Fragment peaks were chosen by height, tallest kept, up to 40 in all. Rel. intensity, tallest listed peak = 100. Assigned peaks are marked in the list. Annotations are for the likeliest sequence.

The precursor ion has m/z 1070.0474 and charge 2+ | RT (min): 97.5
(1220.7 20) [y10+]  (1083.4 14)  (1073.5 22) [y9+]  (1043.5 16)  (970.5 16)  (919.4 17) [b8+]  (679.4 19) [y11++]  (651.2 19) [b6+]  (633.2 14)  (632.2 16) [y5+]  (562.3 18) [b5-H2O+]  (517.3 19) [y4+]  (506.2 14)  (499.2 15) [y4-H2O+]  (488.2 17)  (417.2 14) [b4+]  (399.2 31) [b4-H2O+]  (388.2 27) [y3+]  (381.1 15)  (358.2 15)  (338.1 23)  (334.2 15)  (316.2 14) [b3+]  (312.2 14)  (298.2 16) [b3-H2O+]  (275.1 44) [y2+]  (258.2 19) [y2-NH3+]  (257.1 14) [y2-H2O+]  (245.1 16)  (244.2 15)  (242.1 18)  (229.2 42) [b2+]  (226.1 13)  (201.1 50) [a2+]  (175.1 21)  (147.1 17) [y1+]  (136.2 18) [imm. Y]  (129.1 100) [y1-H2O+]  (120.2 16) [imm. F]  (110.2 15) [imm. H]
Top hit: N(deam)ISTYAMHFTNLLDELKK
Confidence: secure
Mods: deamidation on N1 | Chemical formula: C96H151N23O30S | Calculated monoisotopic mass: 2138.0718 Da | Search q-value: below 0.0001 | Measured neutral mass: 2138.080 Da | Residues the ladder does not order: N1-I2, Y5-A6, T10-L13

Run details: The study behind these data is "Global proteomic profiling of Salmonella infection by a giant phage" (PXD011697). This sample is of Salmonella phage SPN3US origin. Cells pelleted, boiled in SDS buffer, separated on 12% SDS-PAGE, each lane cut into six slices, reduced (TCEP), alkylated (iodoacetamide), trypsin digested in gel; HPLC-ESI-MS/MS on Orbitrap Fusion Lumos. Experimental condition: material: cells; medium: M9CA medium with glucose. Proteins were proteolysed with trypsin. The instrument used was Orbitrap Fusion Lumos. Fragment tolerance: 0.5 m/z.